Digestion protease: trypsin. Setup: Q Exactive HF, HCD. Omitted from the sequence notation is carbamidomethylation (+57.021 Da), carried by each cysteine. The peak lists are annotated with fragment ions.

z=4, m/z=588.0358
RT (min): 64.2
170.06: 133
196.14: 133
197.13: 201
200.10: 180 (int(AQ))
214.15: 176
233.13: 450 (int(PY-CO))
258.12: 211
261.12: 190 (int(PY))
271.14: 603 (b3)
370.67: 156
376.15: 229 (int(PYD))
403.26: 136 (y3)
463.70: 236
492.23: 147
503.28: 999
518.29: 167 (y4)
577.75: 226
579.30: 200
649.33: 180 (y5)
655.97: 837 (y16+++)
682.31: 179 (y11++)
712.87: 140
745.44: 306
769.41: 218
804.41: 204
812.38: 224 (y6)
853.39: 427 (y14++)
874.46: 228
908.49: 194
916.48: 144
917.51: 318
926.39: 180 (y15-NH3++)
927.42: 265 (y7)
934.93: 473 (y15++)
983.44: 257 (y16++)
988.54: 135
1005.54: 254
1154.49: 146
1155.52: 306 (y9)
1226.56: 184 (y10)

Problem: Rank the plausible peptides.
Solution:
1. AAQLPYDVQHADIDYMDQKK | 99%

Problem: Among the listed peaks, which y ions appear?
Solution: y3, y4, y5, y6, y7, y9, y10, y11, y14, y15 and y16.

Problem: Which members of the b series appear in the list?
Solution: b3.

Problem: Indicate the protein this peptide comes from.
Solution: Sucrase-isomaltase, intestinal (Mgam, A0A571BF69, Mus musculus), residues 376 to 395.